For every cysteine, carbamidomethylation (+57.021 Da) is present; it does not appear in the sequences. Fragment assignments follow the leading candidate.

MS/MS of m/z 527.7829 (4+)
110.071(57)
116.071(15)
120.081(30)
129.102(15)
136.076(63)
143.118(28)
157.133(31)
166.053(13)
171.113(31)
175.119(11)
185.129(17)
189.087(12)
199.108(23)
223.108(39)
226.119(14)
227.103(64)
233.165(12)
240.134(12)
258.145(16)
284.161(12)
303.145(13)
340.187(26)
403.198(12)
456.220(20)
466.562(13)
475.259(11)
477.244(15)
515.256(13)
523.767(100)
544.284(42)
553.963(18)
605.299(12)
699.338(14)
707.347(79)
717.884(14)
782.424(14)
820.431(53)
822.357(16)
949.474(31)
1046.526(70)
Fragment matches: {"y4+": 475.259, "y7+": 782.424, "y13++": 717.884, "y15+++": 553.963, "b2+": 189.087, "y1-H2O+": 129.102, "b3-H2O+": 284.161, "Imm-H": 110.071, "Imm-F": 120.081}
Peptide: STIFPQMIGHTIAVHDGRK
Conf.: very likely
Next best: none found
Modifications: none | Elemental formula: C93H150N28O26S | Calculated monoisotopic mass: 2107.0997 Da | Error: +1.3 ppm | Protein match: Small ribosomal subunit protein uS19 (rpsS, A0A857DG82) | Protein positions: 38-56 | Neutral mass: 2107.102 Da | Residues whose order the peaks leave open: S1-T2, I3-F4, P5-Q6, M7-I12, A13-H15, D16-K19

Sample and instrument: In terms of species, the sample is from Dehalobacter restrictus. Protease: trypsin. The instrument was Orbitrap Exploris 480, and the fragmentation method was HCD.